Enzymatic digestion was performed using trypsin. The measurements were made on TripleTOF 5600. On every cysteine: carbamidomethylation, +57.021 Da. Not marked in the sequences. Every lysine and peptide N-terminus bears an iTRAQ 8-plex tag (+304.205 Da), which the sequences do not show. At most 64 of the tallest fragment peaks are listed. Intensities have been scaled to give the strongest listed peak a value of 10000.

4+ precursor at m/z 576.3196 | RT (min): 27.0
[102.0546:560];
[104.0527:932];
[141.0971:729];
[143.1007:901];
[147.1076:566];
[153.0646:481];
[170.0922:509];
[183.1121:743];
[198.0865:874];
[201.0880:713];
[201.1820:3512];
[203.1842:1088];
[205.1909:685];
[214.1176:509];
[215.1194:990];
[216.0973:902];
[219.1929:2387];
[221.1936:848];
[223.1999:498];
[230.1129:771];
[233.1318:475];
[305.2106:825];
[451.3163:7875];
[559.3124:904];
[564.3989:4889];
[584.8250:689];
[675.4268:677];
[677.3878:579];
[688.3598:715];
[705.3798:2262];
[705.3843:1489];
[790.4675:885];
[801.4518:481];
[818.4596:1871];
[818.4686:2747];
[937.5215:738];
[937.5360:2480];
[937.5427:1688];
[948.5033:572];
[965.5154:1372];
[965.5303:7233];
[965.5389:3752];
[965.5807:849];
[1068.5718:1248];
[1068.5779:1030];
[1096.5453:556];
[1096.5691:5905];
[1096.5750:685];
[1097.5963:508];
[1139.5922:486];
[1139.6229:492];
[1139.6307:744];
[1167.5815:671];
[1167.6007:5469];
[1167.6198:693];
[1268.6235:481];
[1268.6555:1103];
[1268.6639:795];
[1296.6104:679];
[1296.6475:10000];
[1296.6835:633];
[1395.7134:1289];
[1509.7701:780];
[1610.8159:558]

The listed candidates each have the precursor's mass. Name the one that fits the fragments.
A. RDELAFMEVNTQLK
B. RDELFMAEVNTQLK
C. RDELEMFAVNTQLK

RDELFMAEVNTQLK, listed as B.

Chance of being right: 0.99
Annotation:
* 102.05 = E immonium
* 104.05 = M immonium
* 305.21 = tag ion
* 451.32 = y(1)
* 559.31 = b(2)-NH3
* 564.40 = y(2)
* 675.43 = y(3)-NH3
* 677.39 = a(3)
* 688.36 = b(3)-NH3
* 705.38 = b(3)
* 790.47 = a(4)
* 801.45 = b(4)-NH3
* 818.47 = b(4)
* 937.54 = a(5)
* 948.50 = b(5)-NH3
* 965.54 = b(5)
* 1068.58 = a(6)
* 1096.58 = b(6)
* 1139.62 = a(7)
* 1167.62 = b(7)
* 1268.66 = a(8)
* 1296.65 = b(8)
* 1395.71 = b(9)
* 1509.77 = b(10)
* 1610.82 = b(11)